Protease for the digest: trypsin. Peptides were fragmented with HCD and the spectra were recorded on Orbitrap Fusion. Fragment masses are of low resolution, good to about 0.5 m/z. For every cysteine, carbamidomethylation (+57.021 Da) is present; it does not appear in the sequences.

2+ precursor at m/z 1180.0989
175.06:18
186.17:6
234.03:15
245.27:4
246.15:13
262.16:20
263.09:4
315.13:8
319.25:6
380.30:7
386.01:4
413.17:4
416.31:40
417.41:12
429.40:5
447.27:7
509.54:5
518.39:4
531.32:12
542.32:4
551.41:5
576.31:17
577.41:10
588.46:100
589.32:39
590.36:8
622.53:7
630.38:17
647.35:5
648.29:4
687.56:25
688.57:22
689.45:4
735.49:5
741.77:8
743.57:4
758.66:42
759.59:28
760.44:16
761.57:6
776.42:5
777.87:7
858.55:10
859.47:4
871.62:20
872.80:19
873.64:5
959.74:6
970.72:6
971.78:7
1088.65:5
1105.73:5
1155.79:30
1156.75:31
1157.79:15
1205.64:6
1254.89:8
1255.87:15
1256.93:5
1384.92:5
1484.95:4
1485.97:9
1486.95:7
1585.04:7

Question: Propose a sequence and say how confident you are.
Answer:
1. NFGQEAEVTEVGQVLAVGDGIAR - high, 99%

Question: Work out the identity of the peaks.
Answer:
175.06  y1
246.15  y2
416.31  y4
531.32  y5
588.46  y6
687.56  y7
758.66  y8
871.62  y9
970.72  y10
1155.79  y12
1254.89  y13
1484.95  y15
262.16  b2
319.25  b3
447.27  b4
576.31  b5
647.35  b6
776.42  b7
1105.73  b10
245.27  b2-NH3
429.40  b4-H2O
630.38  b6-NH3
858.55  b8-NH3
1088.65  b10-NH3
234.03  a2
417.41  y4 13C
589.32  y6 13C
859.47  b8-NH3 13C